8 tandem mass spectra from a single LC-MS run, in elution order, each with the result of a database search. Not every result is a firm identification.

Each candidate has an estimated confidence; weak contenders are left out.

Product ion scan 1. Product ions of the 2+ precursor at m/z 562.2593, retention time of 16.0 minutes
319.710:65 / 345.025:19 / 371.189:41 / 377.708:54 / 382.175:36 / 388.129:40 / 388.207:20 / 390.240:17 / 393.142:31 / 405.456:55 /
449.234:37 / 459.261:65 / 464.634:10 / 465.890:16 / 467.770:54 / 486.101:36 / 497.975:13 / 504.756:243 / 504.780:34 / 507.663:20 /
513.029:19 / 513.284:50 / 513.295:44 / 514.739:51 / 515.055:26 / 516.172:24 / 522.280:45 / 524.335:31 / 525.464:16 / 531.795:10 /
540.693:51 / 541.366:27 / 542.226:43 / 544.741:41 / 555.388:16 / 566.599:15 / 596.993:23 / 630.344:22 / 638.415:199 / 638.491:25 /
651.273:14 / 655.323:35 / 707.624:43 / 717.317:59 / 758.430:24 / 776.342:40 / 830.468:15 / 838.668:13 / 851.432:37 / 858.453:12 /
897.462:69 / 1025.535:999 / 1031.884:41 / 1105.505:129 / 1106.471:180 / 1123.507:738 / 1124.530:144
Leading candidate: C(+57.02)SAS(+79.97)PPLRR
Confidence: moderate, 75%
Could also be: C(+57.02)S(+79.97)ASPPLRR, very weak, 15%
Positional isomers that this scan does not fully resolve.
Taxon: Homo sapiens
Neutral mass: 1122.504 Da
Peak labels for the leading candidate:
mz,ion
319.710,y5(2+)
388.129,b4-H3PO4
486.101,b4
524.335,y4-NH3
541.366,y4
638.415,y5
851.432,b8-H3PO4
1123.507,precursor

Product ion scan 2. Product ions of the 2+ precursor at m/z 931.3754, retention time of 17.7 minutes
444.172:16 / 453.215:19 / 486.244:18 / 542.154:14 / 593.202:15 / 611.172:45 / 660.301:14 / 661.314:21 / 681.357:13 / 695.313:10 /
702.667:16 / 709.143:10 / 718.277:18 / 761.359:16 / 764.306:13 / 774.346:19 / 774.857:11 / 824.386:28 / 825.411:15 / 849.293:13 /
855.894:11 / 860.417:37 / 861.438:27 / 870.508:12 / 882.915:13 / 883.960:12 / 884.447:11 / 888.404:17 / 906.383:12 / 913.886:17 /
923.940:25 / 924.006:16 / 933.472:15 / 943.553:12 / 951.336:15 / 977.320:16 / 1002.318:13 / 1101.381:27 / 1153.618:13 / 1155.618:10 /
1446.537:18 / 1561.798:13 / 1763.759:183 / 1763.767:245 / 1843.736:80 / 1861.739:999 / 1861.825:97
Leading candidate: SEASS(+79.97)S(+79.97)PPVVTSSSHSR
Confidence: moderate, 80%
Could also be: SEAS(+79.97)SS(+79.97)PPVVTSSSHSR, very weak, 5%
Positional isomers that this scan does not fully resolve.
Taxon: Homo sapiens
Neutral mass: 1860.736 Da
Peak labels for the leading candidate:
mz,ion
444.172,b5-H3PO4
486.244,y4
542.154,b5
611.172,b6-H3PO4
660.301,y6
695.313,y13-H3PO4(2+)
709.143,b6
761.359,y7
774.346,y15-H3PO4(2+)
860.417,y8
1002.318,b9
1101.381,b10
1153.618,y11
1861.739,precursor

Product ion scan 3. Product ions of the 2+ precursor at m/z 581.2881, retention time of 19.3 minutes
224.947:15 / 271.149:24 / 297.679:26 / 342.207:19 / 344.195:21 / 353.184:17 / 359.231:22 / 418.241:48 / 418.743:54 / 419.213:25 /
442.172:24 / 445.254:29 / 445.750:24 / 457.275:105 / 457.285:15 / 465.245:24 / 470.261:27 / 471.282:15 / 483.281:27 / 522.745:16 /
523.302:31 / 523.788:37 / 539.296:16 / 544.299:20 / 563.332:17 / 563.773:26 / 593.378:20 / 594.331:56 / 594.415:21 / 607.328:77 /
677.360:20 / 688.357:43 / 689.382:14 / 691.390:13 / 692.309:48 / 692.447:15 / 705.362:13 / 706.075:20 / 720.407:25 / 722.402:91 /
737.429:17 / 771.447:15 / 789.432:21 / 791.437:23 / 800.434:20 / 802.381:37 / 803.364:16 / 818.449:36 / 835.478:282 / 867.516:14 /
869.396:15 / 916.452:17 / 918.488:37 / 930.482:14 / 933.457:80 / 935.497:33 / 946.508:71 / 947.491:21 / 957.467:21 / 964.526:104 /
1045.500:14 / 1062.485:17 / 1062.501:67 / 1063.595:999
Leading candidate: VELQHIS(+79.97)QK
Confidence: very strong, 99%
Modified residues: phosphorylation on S7
Precursor error: +2.2 ppm
Bond coverage: 6 of 8
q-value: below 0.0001
Taxon: Homo sapiens
Neutral mass: 1160.562 Da
Peak labels:
mz,ion
342.207,b3
344.195,y3-H3PO4
418.241,y7-H3PO4(2+)
442.172,y3
457.275,y4-H3PO4
470.261,b4
522.745,y8-H2O(2+)
594.331,y5-H3PO4
607.328,b5
692.309,y5
720.407,b6
722.402,y6-H3PO4
789.432,b7-H3PO4
835.478,y7-H3PO4
869.396,b7-H2O
933.457,y7
964.526,y8-H3PO4
1062.501,y8

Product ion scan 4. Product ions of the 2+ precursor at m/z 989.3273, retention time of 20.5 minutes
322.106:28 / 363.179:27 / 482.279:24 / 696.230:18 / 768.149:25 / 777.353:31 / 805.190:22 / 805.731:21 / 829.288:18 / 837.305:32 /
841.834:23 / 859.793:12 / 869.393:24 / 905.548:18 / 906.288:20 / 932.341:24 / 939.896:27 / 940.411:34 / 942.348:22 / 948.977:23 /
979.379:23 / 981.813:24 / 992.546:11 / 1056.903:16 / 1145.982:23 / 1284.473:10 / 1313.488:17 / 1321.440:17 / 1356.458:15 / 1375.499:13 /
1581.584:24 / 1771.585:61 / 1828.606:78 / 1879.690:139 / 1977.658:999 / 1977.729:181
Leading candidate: METKS(+79.97)DHEEDNMEDGM
Confidence: weak, 60%
Could also be: MET(+79.97)KSDHEEDNMEDGM, very weak, 30%
Positional isomers that this scan does not fully resolve.
Taxon: Homo sapiens
Neutral mass: 1976.640 Da
Peak labels for the leading candidate:
mz,ion
322.106,y3
696.230,y6
837.305,b14-H3PO4(2+)
906.288,b15-NH3(2+)
1321.440,y11
1771.585,b14
1828.606,b15
1977.658,precursor

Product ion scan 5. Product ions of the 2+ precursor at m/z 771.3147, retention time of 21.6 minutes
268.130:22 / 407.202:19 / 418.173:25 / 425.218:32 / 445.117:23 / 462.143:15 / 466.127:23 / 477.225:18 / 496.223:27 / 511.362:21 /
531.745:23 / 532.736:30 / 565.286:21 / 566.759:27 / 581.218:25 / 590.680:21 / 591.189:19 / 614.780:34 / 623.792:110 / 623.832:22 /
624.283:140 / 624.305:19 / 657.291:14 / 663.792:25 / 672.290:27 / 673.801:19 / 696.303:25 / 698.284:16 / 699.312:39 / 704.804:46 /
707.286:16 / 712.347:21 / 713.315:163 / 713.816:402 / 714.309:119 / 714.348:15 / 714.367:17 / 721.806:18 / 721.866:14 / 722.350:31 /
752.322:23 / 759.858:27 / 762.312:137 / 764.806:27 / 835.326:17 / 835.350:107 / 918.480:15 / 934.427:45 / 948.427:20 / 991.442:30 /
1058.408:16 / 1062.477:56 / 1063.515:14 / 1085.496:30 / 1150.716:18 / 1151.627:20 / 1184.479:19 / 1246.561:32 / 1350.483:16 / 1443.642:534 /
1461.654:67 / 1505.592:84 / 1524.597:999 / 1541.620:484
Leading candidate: QS(+79.97)PSAGVHTFC(+57.02)DR
Confidence: strong, 95%
Modified residues: phosphorylation on S2 and carbamidomethylation on C11
Precursor error: +1.2 ppm
Bond coverage: 6 of 12
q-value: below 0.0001
Taxon: Homo sapiens
Neutral mass: 1540.615 Da
Peak labels:
mz,ion
418.173,y6(2+)
462.143,b4-H2O
496.223,y8(2+)
531.745,y9(2+)
591.189,b6-NH3
614.780,y11-H2O(2+)
623.792,y11(2+)
698.284,y5
707.286,b7
762.312,precursor-H2O(2+)
835.350,y6
934.427,y7
991.442,y8
1062.477,y9
1246.561,y11
1350.483,b12-NH3
1541.620,precursor

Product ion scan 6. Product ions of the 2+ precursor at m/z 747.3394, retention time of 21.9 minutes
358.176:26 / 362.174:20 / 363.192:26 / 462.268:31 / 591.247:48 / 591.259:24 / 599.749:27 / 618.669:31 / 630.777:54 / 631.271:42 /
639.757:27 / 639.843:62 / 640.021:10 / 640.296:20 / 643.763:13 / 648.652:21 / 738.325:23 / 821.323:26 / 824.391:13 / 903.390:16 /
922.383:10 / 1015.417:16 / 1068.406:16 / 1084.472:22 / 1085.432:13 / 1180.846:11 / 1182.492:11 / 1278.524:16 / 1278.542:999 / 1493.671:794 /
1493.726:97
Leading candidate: SKPPY(+79.97)TDYVSTR
Confidence: weak, 55%
Could also be: SKPPYTDY(+79.97)VSTR, very weak, 15%; SKPPYT(+79.97)DYVSTR, very weak, 15%
Positional isomers that this scan does not fully resolve.
Taxon: Homo sapiens
Neutral mass: 1492.664 Da
Peak labels for the leading candidate:
mz,ion
362.174,y6-NH3(2+)
363.192,y3
462.268,y4
591.247,y9(2+)
630.777,y10-H2O(2+)
631.271,y10-NH3(2+)
738.325,precursor-H2O(2+)
824.391,y7-NH3
1278.542,y10
1493.671,precursor

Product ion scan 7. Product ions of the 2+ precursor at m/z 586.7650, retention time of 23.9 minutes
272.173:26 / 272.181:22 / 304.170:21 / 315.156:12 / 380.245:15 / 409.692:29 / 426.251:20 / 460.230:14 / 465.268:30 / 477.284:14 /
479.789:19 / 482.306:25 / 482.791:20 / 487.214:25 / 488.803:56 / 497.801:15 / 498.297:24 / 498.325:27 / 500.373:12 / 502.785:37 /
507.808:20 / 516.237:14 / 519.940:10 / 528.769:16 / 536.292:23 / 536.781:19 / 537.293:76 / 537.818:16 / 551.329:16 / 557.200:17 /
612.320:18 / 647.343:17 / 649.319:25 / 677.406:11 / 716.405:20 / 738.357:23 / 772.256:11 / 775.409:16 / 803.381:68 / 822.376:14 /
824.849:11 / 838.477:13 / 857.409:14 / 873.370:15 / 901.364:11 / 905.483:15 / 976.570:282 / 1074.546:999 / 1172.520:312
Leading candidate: S(+79.97)LSRS(+79.97)PLPR
Confidence: weak, 60%
Could also be: SLS(+79.97)RS(+79.97)PLPR, very weak, 30%
Positional isomers that this scan does not fully resolve.
Taxon: Homo sapiens
Neutral mass: 1171.515 Da
Peak labels for the leading candidate:
mz,ion
272.173,y2
426.251,b4-H3PO4
482.306,y4
551.329,y5-H3PO4
649.319,y5
803.381,b7-H3PO4
901.364,b7
1172.520,precursor

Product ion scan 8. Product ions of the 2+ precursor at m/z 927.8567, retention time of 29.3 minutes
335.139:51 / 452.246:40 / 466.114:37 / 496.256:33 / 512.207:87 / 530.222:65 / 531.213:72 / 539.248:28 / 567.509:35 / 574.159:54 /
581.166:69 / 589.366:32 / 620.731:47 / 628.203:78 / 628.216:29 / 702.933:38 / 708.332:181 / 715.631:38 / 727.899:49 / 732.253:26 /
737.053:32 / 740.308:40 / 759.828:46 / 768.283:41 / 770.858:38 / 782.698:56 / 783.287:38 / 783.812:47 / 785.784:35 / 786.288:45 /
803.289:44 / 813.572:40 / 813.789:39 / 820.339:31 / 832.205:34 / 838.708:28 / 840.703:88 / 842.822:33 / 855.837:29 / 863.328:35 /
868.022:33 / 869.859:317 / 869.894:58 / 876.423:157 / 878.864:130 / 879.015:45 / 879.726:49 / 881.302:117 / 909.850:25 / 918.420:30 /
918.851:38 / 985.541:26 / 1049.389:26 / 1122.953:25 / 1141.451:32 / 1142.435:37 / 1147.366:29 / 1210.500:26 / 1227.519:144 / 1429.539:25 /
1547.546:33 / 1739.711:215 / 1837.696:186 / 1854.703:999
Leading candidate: ATSS(+79.97)SNPSS(+79.97)PAPDWYK
Confidence: very weak, 25%
Could also be: ATS(+79.97)SSNPSS(+79.97)PAPDWYK, very weak, 20%; ATSSS(+79.97)NPSS(+79.97)PAPDWYK, very weak, 20%; AT(+79.97)SSSNPSS(+79.97)PAPDWYK, very weak, 10%
Positional isomers that this scan does not fully resolve.
Neutral mass: 1853.699 Da
Peak labels for the leading candidate:
mz,ion
496.256,y3
530.222,b6-H3PO4
628.203,b6
708.332,y5
876.423,y7
878.864,precursor-H3PO4(2+)
881.302,b9-H3PO4
918.851,precursor-H2O(2+)
1049.389,b11-H3PO4
1147.366,b11
1210.500,y10-NH3
1227.519,y10
1854.703,precursor

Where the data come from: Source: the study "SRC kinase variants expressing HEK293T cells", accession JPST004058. The sample comes from Homo sapiens. Sample conditions: strain: HEK293T; material: cell lysate; extract: TiO2 phosphopeptide enrichment; genotype: GFP only (control). The digestion used trypsin.